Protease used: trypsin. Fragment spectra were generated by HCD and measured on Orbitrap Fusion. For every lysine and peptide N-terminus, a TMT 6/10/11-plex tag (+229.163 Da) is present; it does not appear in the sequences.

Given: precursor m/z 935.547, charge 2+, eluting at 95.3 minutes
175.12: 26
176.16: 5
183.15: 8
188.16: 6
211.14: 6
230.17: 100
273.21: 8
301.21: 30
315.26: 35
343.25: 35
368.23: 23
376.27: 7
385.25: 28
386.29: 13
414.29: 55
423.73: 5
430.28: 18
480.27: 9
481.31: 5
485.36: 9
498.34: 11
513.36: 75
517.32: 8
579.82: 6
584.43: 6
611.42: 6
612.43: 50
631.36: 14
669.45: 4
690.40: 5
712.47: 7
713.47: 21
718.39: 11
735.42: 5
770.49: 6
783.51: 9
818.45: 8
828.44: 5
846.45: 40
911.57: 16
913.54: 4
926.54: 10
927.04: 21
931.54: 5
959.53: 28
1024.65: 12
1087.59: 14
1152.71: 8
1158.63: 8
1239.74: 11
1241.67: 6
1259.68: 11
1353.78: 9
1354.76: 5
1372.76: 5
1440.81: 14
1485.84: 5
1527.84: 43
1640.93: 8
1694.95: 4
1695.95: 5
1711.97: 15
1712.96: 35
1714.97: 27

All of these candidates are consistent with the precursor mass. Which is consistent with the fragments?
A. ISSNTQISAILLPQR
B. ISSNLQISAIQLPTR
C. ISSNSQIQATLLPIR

Pick C, ISSNSQIQATLLPIR.

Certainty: 99%
Fragment ions:
m/z 175.12: y1
m/z 183.15: LP-CO internal
m/z 211.14: LP internal
m/z 230.17: cleaved tag
m/z 315.26: a1
m/z 343.25: b1
m/z 368.23: y3-NH3
m/z 385.25: y3
m/z 430.28: b2
m/z 481.31: y4-NH3
m/z 498.34: y4
m/z 517.32: b3
m/z 611.42: y5
m/z 631.36: b4
m/z 690.40: a5
m/z 712.47: y6
m/z 718.39: b5
m/z 783.51: y7
m/z 818.45: a6
m/z 828.44: b6-H2O
m/z 846.45: b6
m/z 911.57: y8
m/z 926.54: precursor-H2O²⁺
m/z 927.04: precursor-NH3²⁺
m/z 931.54: a7
m/z 959.53: b7
m/z 1024.65: y9
m/z 1087.59: b8
m/z 1152.71: y10
m/z 1158.63: b9
m/z 1239.74: y11
m/z 1241.67: b10-H2O
m/z 1259.68: b10
m/z 1353.78: y12
m/z 1354.76: b11-H2O
m/z 1372.76: b11
m/z 1440.81: y13
m/z 1485.84: b12
m/z 1527.84: y14